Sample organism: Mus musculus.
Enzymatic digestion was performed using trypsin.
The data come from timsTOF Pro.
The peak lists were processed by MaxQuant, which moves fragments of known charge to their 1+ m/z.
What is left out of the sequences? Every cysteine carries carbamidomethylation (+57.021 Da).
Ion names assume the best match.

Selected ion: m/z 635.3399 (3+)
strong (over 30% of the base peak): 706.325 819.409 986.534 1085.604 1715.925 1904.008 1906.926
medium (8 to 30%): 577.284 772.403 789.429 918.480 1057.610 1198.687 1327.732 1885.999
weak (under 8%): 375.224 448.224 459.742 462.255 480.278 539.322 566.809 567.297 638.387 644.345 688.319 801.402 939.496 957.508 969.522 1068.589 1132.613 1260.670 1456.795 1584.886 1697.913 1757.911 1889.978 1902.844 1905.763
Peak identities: {"y3": 375.224, "b4": 448.224, "y8²⁺": 459.742, "y4": 462.255, "int(PVQK(+86.04))": 539.322, "y9²⁺": 566.809, "y5": 577.284, "int(PVQK(+86.04)V)": 638.387, "b6": 644.345, "y6-H2O": 688.319, "y6": 706.325, "b7": 772.403, "y7-H2O": 801.402, "y7": 819.409, "y8": 918.480, "b8": 986.534, "a9": 1057.610, "b9": 1085.604, "y9": 1132.613, "b10": 1198.687, "y10": 1260.670, "b11": 1327.732, "y12": 1456.795, "y13": 1584.886, "y14-H2O": 1697.913, "y14": 1715.925, "b15": 1757.911, "precursor": 1904.008}
Rank 1: STMKPVQK(+86.04)VLEDSDLK - 90%
Mass error: +0.3 ppm; Explained intensity: 84%; Backbone bonds with an ion: 12 of 15; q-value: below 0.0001; Protein: Endoplasmic reticulum chaperone BiP (Hspa5, P20029); Location: 338-353; Organism: Mus musculus